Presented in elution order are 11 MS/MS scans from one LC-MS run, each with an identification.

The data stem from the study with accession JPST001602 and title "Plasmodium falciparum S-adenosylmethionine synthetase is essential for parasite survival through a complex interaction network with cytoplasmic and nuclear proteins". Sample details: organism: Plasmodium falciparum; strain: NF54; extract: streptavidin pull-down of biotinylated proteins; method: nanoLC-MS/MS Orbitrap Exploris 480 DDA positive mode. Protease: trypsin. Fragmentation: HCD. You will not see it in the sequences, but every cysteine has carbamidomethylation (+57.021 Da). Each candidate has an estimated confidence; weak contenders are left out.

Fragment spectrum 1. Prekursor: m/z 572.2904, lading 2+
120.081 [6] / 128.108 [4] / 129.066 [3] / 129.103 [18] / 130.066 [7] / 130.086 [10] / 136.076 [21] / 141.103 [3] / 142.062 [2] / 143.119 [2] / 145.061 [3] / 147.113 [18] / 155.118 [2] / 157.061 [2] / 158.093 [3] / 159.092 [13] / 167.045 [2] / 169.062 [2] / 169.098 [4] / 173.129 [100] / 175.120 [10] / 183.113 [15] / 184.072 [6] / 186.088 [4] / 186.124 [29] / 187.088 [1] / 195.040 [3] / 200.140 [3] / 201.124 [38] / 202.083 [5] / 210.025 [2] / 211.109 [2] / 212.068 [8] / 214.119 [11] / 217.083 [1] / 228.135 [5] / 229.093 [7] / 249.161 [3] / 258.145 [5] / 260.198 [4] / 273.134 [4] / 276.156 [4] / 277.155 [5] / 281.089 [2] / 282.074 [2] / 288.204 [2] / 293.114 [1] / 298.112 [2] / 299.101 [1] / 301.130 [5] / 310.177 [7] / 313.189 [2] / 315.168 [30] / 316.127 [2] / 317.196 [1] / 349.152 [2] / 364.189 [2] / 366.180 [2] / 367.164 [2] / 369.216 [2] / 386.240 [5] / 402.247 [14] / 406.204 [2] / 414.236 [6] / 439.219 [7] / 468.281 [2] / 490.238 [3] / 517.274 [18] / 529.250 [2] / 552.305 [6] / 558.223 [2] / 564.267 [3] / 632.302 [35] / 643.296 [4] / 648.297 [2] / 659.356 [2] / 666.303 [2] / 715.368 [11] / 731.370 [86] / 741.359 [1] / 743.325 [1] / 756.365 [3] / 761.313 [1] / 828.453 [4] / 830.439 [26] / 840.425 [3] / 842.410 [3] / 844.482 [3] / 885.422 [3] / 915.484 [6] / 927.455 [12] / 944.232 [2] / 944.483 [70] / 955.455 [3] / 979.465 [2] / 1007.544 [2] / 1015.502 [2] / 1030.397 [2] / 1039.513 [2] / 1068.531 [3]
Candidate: NNSLYLYEK - fairly high
Theoretical neutral mass: 1142.5608 Da
Error: +4.8 ppm
Cleavages seen: 7 of 8
Order taken from the database: none
Annotated peaks: 147.113 [y1] | 276.156 [y2] | 439.219 [y3] | 552.305 [y4] | 715.368 [y5] | 828.453 [y6] | 915.484 [y7] | 229.093 [b2] | 316.127 [b3] | 129.103 [y1-H2O] | 130.086 [y1-NH3] | 258.145 [y2-H2O] | 212.068 [b2-NH3] | 298.112 [b3-H2O] | 299.101 [b3-NH3] | 136.076 [immonium Y]

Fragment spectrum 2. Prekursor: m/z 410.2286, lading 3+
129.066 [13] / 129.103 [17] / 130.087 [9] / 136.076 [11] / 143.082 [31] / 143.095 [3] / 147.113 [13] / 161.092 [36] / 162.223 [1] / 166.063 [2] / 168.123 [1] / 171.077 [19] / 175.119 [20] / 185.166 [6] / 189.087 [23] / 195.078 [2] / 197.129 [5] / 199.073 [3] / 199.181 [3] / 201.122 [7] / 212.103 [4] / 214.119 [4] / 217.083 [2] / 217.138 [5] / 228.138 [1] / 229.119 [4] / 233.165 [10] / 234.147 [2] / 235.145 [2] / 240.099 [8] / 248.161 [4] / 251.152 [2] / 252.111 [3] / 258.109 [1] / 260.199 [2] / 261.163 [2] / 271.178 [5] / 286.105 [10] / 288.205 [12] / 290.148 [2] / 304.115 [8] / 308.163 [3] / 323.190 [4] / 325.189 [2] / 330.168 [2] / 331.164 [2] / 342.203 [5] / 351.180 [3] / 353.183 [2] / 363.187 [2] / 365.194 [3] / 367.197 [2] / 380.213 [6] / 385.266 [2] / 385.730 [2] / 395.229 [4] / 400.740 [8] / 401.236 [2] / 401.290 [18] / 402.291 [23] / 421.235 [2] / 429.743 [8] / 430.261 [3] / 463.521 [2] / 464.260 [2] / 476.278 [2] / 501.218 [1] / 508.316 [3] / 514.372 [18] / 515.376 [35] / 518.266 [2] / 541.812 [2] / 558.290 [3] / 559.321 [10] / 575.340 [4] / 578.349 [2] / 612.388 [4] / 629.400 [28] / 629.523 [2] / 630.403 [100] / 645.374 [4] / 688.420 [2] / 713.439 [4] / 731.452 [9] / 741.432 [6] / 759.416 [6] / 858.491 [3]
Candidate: EQIVNHLFTK - fairly high
Theoretical neutral mass: 1227.6612 Da
Error: +2.3 ppm
Cleavages seen: 8 of 9
Order taken from the database: E1-Q2
Annotated peaks: 147.113 [y1] | 248.161 [y2] | 395.229 [y3] | 508.316 [y4] | 645.374 [y5] | 323.190 [y5 2+] | 759.416 [y6] | 380.213 [y6 2+] | 858.491 [y7] | 429.743 [y7 2+] | 258.109 [b2] | 129.103 [y1-H2O] | 130.087 [y1-NH3] | 421.235 [y7-NH3 2+] | 240.099 [b2-H2O] | 353.183 [b3-H2O]

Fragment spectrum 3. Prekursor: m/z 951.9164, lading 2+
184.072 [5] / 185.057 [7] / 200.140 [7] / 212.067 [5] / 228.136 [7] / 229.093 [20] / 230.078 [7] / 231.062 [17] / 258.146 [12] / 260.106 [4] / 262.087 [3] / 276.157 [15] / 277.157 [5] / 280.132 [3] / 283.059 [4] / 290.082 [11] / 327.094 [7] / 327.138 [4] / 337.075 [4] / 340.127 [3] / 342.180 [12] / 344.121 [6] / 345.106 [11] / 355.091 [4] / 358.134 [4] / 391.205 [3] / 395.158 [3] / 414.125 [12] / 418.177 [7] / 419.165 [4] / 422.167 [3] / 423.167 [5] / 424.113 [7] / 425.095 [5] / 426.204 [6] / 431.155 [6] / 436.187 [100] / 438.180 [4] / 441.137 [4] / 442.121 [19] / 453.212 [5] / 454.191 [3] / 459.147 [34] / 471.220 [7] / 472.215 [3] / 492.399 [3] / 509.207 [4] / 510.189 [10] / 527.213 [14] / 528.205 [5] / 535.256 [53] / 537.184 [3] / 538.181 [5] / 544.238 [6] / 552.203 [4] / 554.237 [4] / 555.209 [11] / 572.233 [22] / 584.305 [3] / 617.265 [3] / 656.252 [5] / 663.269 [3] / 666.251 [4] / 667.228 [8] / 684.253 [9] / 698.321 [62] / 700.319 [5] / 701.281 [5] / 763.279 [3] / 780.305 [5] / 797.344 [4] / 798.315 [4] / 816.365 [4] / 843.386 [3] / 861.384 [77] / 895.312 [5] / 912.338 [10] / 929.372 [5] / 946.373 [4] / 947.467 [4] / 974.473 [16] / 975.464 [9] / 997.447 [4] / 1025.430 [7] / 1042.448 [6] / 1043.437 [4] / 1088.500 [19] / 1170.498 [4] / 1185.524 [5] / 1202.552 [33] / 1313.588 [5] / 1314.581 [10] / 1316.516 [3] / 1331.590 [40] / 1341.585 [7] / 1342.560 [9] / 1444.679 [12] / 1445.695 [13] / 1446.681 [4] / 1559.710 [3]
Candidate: DDNNLENNIYYVCEK - high
Theoretical neutral mass: 1901.8102 Da
Error: +4.2 ppm
Cleavages seen: 12 of 14
Order taken from the database: E14-K15
Annotated peaks: 276.157 [y2] | 436.187 [y3] | 535.256 [y4] | 698.321 [y5] | 861.384 [y6] | 974.473 [y7] | 1088.500 [y8] | 1202.552 [y9] | 1331.590 [y10] | 1444.679 [y11] | 231.062 [b2] | 345.106 [b3] | 459.147 [b4] | 572.233 [b5] | 701.281 [b6] | 929.372 [b8] | 1042.448 [b9] | 258.146 [y2-H2O] | 418.177 [y3-H2O] | 419.165 [y3-NH3] | 1185.524 [y9-NH3] | 1313.588 [y10-H2O] | 1314.581 [y10-NH3] | 327.094 [b3-H2O] | 441.137 [b4-H2O] | 442.121 [b4-NH3] | 555.209 [b5-NH3] | 684.253 [b6-NH3] | 912.338 [b8-NH3] | 1025.430 [b9-NH3] | 431.155 [a4] | 544.238 [a5] | 200.140 [internal NL-CO] | 228.136 [internal NL] | 229.093 [internal NN] | 230.078 [internal DN] | 260.106 [internal VC] | 262.087 [internal CE-CO] | 277.157 [internal IY] | 290.082 [internal CE] | 340.127 [internal ENN-H2O] | 342.180 [internal NNL] | 344.121 [internal DNN] | 358.134 [internal ENN] | 426.204 [internal YYV] | 471.220 [internal NNLE]

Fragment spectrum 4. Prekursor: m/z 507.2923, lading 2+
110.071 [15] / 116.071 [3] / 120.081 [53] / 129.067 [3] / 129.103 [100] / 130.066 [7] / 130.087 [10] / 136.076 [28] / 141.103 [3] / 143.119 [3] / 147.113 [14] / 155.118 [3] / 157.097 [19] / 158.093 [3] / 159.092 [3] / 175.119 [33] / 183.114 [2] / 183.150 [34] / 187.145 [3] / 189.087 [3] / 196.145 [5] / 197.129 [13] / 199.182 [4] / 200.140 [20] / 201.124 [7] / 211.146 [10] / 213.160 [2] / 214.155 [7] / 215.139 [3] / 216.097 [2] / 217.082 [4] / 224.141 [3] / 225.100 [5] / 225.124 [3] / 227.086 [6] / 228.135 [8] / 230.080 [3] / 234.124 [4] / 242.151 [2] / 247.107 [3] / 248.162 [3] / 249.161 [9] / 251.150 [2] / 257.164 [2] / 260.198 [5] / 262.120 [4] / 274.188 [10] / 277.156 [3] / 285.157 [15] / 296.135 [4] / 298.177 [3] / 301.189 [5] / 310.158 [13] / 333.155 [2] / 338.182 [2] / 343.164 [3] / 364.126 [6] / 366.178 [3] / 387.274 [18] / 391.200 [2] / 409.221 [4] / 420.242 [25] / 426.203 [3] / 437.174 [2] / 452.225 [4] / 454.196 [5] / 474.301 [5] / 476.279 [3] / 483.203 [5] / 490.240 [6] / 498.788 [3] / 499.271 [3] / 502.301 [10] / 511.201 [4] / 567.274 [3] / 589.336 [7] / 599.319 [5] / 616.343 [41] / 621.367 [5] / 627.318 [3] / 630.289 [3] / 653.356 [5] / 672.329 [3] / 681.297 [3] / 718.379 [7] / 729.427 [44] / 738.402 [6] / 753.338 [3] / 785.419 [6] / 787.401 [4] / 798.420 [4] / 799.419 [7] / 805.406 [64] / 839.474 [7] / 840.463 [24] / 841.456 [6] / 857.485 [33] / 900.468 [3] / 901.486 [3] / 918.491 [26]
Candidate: GVQLNDLVR - high
Theoretical neutral mass: 1012.5665 Da
Error: +3.5 ppm
Cleavages seen: 7 of 8
Order taken from the database: G1-V2
Annotated peaks: 175.119 [y1] | 274.188 [y2] | 387.274 [y3] | 502.301 [y4] | 616.343 [y5] | 729.427 [y6] | 857.485 [y7] | 157.097 [b2] | 285.157 [b3] | 627.318 [b6] | 158.093 [y1-NH3] | 599.319 [y5-NH3] | 840.463 [y7-NH3] | 420.242 [y7-H2O 2+] | 129.103 [a2] | 257.164 [a3] | 200.140 [internal VQ-CO] | 213.160 [internal LV] | 214.155 [internal QL-CO] | 228.135 [internal VQ] | 230.080 [internal ND] | 242.151 [internal QL] | 343.164 [internal LND]

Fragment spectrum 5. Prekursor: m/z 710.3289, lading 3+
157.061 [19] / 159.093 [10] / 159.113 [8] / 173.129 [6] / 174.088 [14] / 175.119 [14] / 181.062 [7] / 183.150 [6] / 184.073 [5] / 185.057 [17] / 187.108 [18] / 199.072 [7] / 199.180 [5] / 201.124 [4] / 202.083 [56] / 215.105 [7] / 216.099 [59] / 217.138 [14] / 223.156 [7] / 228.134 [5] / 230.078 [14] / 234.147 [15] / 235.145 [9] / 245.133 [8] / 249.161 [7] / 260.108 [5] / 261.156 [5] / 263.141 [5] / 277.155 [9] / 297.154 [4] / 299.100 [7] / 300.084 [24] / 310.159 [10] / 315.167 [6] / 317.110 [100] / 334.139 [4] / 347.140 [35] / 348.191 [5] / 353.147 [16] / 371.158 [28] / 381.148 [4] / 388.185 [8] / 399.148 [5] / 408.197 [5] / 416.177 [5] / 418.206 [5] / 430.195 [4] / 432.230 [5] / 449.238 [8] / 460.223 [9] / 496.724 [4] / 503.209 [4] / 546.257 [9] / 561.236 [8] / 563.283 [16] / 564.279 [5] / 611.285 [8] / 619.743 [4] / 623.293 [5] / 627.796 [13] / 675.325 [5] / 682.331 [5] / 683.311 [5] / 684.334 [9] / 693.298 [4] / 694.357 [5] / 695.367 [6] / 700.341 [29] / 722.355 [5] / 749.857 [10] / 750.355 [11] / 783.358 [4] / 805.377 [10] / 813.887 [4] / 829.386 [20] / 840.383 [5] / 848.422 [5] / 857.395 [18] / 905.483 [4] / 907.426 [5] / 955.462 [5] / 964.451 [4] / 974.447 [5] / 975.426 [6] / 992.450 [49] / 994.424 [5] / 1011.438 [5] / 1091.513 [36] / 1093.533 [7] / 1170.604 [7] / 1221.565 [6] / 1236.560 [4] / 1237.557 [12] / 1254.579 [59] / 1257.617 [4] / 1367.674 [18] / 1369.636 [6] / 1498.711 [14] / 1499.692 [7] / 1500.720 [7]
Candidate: SNDVSQMIYVYEHNTNSK - high
Theoretical neutral mass: 2127.9531 Da
Error: +5.5 ppm
Cleavages seen: 15 of 17
Order taken from the database: S1-N2, S17-K18
Annotated peaks: 234.147 [y2] | 348.191 [y3] | 449.238 [y4] | 563.283 [y5] | 700.341 [y6] | 829.386 [y7] | 992.450 [y8] | 496.724 [y8 2+] | 1091.513 [y9] | 546.257 [y9 2+] | 1254.579 [y10] | 627.796 [y10 2+] | 1367.674 [y11] | 684.334 [y11 2+] | 1498.711 [y12] | 749.857 [y12 2+] | 813.887 [y13 2+] | 857.395 [y14 2+] | 964.451 [y16 2+] | 202.083 [b2] | 317.110 [b3] | 416.177 [b4] | 503.209 [b5] | 682.331 [y6-H2O] | 683.311 [y6-NH3] | 974.447 [y8-H2O] | 975.426 [y8-NH3] | 1236.560 [y10-H2O] | 1237.557 [y10-NH3] | 675.325 [y11-H2O 2+] | 805.377 [y13-NH3 2+] | 184.073 [b2-H2O] | 185.057 [b2-NH3] | 299.100 [b3-H2O] | 300.084 [b3-NH3] | 399.148 [b4-NH3] | 174.088 [a2] | 388.185 [a4] | 159.113 [internal VS-CO] | 187.108 [internal VS] | 215.105 [internal DV] | 216.099 [internal SQ] | 217.138 [internal MI-CO] | 230.078 [internal ND] | 235.145 [internal YV-CO] | 245.133 [internal MI] | 249.161 [internal IY-CO] | 260.108 [internal QM] | 263.141 [internal YV] | 277.155 [internal IY] | 315.167 [internal VSQ] | 347.140 [internal SQM] | 408.197 [internal MIY] | 430.195 [internal DVSQ] | 460.223 [internal SQMI] | 750.355 [y12 2+ M+1]

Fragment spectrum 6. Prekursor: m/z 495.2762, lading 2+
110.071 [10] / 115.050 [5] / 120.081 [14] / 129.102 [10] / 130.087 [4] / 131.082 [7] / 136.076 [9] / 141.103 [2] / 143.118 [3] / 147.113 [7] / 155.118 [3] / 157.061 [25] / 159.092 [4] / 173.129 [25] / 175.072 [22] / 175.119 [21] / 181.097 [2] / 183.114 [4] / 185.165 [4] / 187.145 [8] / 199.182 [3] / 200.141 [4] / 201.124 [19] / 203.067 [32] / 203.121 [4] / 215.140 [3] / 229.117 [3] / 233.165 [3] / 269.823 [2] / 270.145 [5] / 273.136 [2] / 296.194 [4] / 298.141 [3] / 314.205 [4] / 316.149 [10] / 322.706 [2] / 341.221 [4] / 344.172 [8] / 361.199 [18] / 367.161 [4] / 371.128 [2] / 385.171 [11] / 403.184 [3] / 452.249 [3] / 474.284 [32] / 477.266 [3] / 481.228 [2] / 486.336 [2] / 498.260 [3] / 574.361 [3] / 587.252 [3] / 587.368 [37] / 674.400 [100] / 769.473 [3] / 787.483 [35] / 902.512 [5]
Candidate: SDLSLLWR - high
Theoretical neutral mass: 988.5342 Da
Error: +3.7 ppm
Cleavages seen: 7 of 7
Order taken from the database: none
Annotated peaks: 175.119 [y1] | 361.199 [y2] | 474.284 [y3] | 587.368 [y4] | 674.400 [y5] | 787.483 [y6] | 902.512 [y7] | 203.067 [b2] | 316.149 [b3] | 403.184 [b4] | 344.172 [y2-NH3] | 769.473 [y6-H2O] | 298.141 [b3-H2O] | 385.171 [b4-H2O] | 498.260 [b5-H2O] | 175.072 [a2] | 173.129 [internal LS-CO] | 183.114 [internal LS-H2O] | 201.124 [internal LS] | 229.117 [internal DL] | 159.092 [immonium W]

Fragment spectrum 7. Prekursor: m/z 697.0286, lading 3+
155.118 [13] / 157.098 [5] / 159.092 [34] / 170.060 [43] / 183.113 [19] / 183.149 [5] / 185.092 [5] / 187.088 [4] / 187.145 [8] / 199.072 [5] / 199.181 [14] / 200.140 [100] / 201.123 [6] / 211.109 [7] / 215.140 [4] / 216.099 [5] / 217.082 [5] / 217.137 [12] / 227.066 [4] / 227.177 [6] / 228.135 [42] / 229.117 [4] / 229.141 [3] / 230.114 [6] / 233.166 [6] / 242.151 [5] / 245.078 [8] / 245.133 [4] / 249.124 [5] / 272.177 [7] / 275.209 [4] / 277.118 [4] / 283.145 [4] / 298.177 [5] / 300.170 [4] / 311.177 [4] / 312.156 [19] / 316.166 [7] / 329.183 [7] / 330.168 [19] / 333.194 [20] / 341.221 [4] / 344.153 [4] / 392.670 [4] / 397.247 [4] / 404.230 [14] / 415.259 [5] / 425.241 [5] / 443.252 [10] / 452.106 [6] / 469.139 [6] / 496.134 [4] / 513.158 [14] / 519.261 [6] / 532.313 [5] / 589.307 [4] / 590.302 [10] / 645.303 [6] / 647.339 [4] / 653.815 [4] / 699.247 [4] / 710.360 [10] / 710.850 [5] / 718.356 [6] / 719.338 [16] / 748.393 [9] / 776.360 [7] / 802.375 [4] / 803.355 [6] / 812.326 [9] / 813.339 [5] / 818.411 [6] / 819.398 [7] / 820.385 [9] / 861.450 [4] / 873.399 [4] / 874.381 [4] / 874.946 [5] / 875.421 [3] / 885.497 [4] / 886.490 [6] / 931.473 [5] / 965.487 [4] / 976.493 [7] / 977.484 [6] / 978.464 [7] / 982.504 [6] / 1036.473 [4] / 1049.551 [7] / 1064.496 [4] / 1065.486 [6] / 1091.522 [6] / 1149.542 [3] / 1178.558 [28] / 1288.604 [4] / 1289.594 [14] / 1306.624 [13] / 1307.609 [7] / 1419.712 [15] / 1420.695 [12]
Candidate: NIIDTILQSDDITDEQKK - high
Theoretical neutral mass: 2088.0586 Da
Error: +2.5 ppm
Cleavages seen: 11 of 17
Order taken from the database: N1-I2, D4-I6, D11-I12, E15-Q16
Annotated peaks: 275.209 [y2] | 532.313 [y4] | 647.339 [y5] | 748.393 [y6] | 976.493 [y8] | 1091.522 [y9] | 1178.558 [y10] | 1306.624 [y11] | 653.815 [y11 2+] | 1419.712 [y12] | 710.360 [y12 2+] | 874.946 [y15 2+] | 931.473 [y16 2+] | 228.135 [b2] | 341.221 [b3] | 1288.604 [y11-H2O] | 1289.594 [y11-NH3] | 645.303 [y11-NH3 2+] | 211.109 [b2-NH3] | 200.140 [a2] | 312.156 [internal IDT-H2O] | 329.183 [internal LQS] | 330.168 [internal IDT] | 443.252 [internal IIDT]

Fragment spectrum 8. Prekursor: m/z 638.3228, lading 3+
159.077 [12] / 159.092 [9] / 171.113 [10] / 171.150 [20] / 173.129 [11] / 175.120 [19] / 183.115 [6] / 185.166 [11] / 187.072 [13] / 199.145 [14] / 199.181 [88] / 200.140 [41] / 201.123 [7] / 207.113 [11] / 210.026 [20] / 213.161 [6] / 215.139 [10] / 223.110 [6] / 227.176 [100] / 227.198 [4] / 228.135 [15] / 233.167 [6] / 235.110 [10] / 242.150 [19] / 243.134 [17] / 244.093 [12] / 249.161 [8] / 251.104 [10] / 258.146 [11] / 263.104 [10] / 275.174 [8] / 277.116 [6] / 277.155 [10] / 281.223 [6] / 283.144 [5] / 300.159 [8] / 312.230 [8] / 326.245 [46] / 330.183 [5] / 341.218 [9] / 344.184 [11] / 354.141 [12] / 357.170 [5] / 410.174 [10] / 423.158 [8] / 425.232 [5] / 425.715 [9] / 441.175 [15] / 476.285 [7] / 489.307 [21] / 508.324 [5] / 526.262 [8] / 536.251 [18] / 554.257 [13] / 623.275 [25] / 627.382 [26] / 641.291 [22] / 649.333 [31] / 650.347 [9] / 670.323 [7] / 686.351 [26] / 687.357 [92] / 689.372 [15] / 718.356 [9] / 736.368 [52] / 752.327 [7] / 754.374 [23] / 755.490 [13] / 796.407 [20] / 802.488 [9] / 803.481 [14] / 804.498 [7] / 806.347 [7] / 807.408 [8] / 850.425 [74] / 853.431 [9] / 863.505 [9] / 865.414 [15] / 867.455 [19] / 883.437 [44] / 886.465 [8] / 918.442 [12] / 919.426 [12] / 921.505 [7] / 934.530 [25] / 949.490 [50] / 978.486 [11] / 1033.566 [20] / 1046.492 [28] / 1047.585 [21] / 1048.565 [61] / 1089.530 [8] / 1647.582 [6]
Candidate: DTHSISLLYSFCTLQK - high
Theoretical neutral mass: 1911.9400 Da
Error: +3.4 ppm
Cleavages seen: 11 of 15
Order taken from the database: D1-H3, T13-L14, Q15-K16
Annotated peaks: 275.174 [y2] | 489.307 [y4] | 649.333 [y5] | 796.407 [y6] | 883.437 [y7] | 1046.492 [y8] | 354.141 [b3] | 441.175 [b4] | 554.257 [b5] | 641.291 [b6] | 754.374 [b7] | 867.455 [b8] | 258.146 [y2-NH3] | 865.414 [y7-H2O] | 423.158 [b4-H2O] | 536.251 [b5-H2O] | 623.275 [b6-H2O] | 736.368 [b7-H2O] | 425.232 [b8-H2O 2+] | 526.262 [a5]

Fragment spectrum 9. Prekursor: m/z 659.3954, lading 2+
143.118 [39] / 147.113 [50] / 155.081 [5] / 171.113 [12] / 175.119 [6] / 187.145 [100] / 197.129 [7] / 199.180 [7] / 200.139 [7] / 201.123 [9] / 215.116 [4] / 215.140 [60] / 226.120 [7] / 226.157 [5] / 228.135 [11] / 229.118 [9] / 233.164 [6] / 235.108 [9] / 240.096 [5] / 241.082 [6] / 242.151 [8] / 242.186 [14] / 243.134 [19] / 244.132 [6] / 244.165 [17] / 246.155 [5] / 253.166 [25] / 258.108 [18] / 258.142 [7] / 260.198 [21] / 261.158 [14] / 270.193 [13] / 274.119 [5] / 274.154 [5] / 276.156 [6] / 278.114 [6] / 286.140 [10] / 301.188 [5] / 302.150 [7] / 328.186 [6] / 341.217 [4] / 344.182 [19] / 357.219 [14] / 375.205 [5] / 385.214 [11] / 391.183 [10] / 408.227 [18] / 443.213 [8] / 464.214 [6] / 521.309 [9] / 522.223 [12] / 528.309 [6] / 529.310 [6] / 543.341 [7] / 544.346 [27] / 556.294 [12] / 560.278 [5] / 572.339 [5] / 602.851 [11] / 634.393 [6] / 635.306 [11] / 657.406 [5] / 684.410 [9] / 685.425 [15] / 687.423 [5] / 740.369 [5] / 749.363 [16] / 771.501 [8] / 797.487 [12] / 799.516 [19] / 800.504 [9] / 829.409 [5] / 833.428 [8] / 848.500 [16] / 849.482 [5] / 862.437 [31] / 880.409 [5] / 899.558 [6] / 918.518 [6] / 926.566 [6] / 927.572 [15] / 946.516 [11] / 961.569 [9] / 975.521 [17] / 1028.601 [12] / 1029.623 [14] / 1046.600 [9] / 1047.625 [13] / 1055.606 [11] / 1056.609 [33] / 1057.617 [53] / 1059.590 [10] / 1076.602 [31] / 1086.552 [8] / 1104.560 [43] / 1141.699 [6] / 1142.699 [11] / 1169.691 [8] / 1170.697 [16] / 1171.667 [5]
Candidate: LKDIVDIIFNK - high
Theoretical neutral mass: 1316.7704 Da
Error: +4.4 ppm
Cleavages seen: 9 of 10
Order taken from the database: V5-D6
Annotated peaks: 147.113 [y1] | 261.158 [y2] | 408.227 [y3] | 521.309 [y4] | 634.393 [y5] | 848.500 [y7] | 961.569 [y8] | 1076.602 [y9] | 602.851 [y10 2+] | 242.186 [b2] | 357.219 [b3] | 797.487 [b7] | 1057.617 [b9] | 529.310 [b9 2+] | 1171.667 [b10] | 244.132 [y2-NH3] | 1059.590 [y9-NH3] | 328.186 [internal DIV] | 375.205 [internal IFN] | 443.213 [internal DIVD]
Probably mixed in: TLEILNLMDEK [z=2] - 215.140 [b2] | 276.156 [y2] | 344.182 [b3] | 391.183 [y3] | 522.223 [y4] | 635.306 [y5] | 862.437 [y7] | 975.521 [y8] | 1104.560 [y9]

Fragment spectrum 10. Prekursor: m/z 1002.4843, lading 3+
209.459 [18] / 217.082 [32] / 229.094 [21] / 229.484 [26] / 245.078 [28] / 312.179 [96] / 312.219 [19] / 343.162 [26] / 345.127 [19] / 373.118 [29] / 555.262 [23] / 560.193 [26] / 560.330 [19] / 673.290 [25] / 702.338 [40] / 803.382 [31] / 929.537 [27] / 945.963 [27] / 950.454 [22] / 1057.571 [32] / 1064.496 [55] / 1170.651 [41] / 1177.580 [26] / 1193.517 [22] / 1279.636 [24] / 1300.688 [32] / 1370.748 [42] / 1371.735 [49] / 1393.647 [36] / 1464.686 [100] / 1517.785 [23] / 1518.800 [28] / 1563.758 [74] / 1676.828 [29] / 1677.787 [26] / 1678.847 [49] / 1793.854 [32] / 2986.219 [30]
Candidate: DESNNLNSLNDILVADTINFTFGADHR - high
Theoretical neutral mass: 3004.4163 Da
Error: +4.9 ppm
Cleavages seen: 14 of 26
Order taken from the database: D1-E2, S3-N5, N7-I12, D16-T17, G23-D25, H26-R27
Annotated peaks: 312.179 [y2] | 555.262 [y5] | 702.338 [y6] | 803.382 [y7] | 950.454 [y8] | 1064.496 [y9] | 1177.580 [y10] | 1393.647 [y12] | 1464.686 [y13] | 1563.758 [y14] | 1676.828 [y15] | 245.078 [b2] | 560.193 [b5] | 673.290 [b6] | 343.162 [y6-NH3 2+] | 217.082 [a2] | 229.094 [internal NN]

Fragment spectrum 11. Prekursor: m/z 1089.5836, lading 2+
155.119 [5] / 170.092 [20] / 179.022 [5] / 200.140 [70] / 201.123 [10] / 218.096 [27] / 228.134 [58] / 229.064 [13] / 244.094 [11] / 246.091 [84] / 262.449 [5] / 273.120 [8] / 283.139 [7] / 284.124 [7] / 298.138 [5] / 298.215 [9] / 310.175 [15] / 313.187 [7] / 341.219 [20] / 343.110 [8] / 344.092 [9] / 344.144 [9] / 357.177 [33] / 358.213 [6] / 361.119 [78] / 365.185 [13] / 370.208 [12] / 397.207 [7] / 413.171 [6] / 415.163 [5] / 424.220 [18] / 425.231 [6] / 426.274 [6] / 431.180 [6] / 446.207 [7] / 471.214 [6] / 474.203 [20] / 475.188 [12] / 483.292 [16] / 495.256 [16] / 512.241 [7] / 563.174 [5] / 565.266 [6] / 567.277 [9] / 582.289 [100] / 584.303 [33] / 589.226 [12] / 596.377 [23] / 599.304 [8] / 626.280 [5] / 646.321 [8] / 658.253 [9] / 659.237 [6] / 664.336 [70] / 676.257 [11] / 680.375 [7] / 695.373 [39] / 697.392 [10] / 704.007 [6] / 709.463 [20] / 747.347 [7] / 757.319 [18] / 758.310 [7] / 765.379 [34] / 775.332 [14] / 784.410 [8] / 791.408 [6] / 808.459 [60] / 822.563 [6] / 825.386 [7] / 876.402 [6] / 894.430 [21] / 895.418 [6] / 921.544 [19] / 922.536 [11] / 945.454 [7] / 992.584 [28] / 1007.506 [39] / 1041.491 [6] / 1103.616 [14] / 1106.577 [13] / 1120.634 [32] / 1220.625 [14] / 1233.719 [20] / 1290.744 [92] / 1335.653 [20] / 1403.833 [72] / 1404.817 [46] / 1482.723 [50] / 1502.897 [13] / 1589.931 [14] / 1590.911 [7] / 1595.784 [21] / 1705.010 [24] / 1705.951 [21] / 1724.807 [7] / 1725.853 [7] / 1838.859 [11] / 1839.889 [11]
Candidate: NMDIDSVLGLQAILISANYK - high
Theoretical neutral mass: 2177.1402 Da
Error: +5.7 ppm
Cleavages seen: 17 of 19
Order taken from the database: N1-M2, Y19-K20
Annotated peaks: 310.175 [y2] | 424.220 [y3] | 495.256 [y4] | 582.289 [y5] | 695.373 [y6] | 808.459 [y7] | 921.544 [y8] | 992.584 [y9] | 1120.634 [y10] | 1233.719 [y11] | 1290.744 [y12] | 1403.833 [y13] | 1502.897 [y14] | 1589.931 [y15] | 246.091 [b2] | 361.119 [b3] | 474.203 [b4] | 589.226 [b5] | 676.257 [b6] | 775.332 [b7] | 565.266 [y5-NH3] | 1103.616 [y10-NH3] | 229.064 [b2-NH3] | 343.110 [b3-H2O] | 344.092 [b3-NH3] | 658.253 [b6-H2O] | 659.237 [b6-NH3] | 757.319 [b7-H2O] | 758.310 [b7-NH3] | 1041.491 [b10-NH3] | 218.096 [a2] | 446.207 [a4] | 201.123 [internal IS] | 273.120 [internal SAN] | 298.215 [internal AIL] | 313.187 [internal LQA] | 344.144 [internal DID] | 370.208 [internal GLQA] | 426.274 [internal LQAI] | 431.180 [internal DIDS] | 475.188 [internal MDID]